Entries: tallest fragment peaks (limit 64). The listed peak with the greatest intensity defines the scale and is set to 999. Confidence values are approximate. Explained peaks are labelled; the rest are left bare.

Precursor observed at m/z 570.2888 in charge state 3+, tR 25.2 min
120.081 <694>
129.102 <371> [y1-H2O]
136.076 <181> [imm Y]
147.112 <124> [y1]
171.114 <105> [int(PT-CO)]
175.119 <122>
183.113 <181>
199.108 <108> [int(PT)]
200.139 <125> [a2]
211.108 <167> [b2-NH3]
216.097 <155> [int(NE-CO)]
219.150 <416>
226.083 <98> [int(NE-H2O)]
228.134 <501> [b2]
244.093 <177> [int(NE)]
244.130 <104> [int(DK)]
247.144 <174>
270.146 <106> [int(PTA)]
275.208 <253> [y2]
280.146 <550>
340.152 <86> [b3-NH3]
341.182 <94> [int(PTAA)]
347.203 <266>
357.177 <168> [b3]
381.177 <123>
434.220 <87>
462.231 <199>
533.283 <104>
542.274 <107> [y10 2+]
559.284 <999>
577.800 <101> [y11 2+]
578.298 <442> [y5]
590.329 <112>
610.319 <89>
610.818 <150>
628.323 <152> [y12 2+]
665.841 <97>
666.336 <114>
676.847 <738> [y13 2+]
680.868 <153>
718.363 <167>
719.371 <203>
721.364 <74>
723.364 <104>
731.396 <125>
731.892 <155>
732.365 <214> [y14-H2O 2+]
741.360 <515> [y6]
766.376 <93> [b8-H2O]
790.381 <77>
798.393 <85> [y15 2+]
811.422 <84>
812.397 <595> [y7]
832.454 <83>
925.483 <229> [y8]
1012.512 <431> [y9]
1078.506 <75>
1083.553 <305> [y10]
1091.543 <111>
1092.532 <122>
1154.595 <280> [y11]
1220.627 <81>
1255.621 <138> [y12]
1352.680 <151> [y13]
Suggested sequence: INEPTAASLAYGMDKK (confidence 90%)
Explained intensity: 55%
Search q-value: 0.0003
Taxon: Cellulophaga lytica
Measured neutral mass: 1707.845 Da
Termini: one end was not made by the enzyme

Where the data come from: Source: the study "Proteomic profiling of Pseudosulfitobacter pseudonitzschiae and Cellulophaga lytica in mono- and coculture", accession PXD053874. Organisms in this study: Cellulophaga lytica and Pseudosulfitobacter pseudonitzschiae. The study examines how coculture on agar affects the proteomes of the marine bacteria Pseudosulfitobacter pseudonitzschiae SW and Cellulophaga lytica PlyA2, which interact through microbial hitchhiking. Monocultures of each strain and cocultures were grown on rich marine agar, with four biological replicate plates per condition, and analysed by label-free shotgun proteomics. Experimental condition: material: cells from agar colonies; medium: RMAR agar (1.2% agar). Enzyme used for proteolysis: trypsin. Peptides were fragmented with HCD and the spectra were recorded on Orbitrap Exploris 480.